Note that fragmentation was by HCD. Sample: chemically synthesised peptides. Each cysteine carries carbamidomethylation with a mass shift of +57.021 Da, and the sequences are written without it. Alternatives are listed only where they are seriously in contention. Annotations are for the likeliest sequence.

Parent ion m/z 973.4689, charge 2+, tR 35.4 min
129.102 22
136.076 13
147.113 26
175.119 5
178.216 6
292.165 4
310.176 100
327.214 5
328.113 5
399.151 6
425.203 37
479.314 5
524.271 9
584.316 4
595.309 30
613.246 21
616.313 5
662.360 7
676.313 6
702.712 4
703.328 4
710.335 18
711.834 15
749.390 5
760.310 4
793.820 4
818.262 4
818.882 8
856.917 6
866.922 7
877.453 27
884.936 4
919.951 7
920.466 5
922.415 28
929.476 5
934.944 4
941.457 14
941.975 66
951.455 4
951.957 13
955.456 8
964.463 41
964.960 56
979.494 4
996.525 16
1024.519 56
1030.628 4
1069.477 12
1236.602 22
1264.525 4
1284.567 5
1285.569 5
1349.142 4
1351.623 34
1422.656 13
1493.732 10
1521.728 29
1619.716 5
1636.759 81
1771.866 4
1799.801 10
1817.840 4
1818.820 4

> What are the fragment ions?
y1-18 (129.102) | immonium Y (136.076) | y1 (147.113) | y2-18 (292.165) | y2 (310.176) | b3 (327.214) | int PDD (328.113) | int PDDA (399.151) | y3 (425.203) | y4 (524.271) | y5 (595.309) | int PDDAVD (613.246) | b6 (662.360) | b12(2+) (676.313) | b13-17(2+) (703.328) | y6 (710.335) | b13(2+) (711.834) | b7 (749.390) | b15(2+) (818.882) | b8 (877.453) | y8 (922.415) | precursor-18(2+) (964.463) | precursor-17(2+) (964.960) | a9 (996.525) | b9 (1024.519) | y9 (1069.477) | b11 (1236.602) | y11 (1284.567) | y11 iso1 (1285.569) | b12 (1351.623) | b13 (1422.656) | a14 (1493.732) | b14 (1521.728) | y14 (1619.716) | b15 (1636.759) | b16 (1799.801)

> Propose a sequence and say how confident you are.
1. RVASTFSQFPDDAVDYK - 0.99

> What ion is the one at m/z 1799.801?
m/z 1799.801 is due to b16, that is, the first 16 residues (RVASTFSQFPDDAVDY), charge 1+.

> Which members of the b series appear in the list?
b3, b6, b7, b8, b9, b11, b12, b13, b14, b15 and b16.

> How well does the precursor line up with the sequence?
m/z calculated: 973.4682. Resulting error: +0.8 ppm.

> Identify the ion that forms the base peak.
The peak at m/z 310.176 comes from y2, that is, the last 2 residues (YK), charge 1+.